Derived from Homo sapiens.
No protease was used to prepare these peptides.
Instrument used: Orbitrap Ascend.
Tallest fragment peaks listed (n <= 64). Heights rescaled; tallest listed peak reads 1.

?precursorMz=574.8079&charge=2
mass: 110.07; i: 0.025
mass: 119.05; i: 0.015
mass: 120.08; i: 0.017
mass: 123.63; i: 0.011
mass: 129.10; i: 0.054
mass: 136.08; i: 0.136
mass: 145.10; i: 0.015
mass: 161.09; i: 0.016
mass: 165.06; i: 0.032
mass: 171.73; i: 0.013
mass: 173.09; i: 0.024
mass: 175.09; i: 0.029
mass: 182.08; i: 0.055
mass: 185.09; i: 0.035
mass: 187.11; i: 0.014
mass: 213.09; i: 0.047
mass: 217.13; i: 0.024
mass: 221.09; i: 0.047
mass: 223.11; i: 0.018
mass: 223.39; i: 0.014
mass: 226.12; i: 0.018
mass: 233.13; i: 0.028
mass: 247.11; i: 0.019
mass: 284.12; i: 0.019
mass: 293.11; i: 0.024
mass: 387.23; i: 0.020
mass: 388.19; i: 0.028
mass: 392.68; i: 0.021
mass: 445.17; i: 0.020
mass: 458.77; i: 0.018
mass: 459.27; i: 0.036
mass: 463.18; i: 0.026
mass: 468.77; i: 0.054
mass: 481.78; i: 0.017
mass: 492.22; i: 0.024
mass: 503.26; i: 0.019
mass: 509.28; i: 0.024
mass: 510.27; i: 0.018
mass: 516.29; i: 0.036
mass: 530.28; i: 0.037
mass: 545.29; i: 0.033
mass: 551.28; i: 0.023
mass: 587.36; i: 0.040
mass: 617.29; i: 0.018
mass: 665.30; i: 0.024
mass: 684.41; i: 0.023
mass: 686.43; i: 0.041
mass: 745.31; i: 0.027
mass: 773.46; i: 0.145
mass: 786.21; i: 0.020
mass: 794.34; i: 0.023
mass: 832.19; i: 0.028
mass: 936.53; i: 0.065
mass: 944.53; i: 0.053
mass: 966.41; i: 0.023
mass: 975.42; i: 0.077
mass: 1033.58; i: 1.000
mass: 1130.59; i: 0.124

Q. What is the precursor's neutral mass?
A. 1147.601 Da, i.e. (m/z − 1.00728) × 2.

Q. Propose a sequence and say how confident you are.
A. DPYSVKRNVA
Certainty: 0.99

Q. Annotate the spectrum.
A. 459.27 y4, 587.36 y5, 686.43 y6, 773.46 y7, 387.23 y7++, 936.53 y8, 468.77 y8++, 1033.58 y9, 213.09 b2, 463.18 b4, 530.28 b9++, 445.17 b4-H2O, 185.09 a2, 187.11 int(SV), 136.08 immonium Y

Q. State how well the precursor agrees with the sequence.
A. With a calculated m/z of 574.8066, the error comes to +2.3 ppm.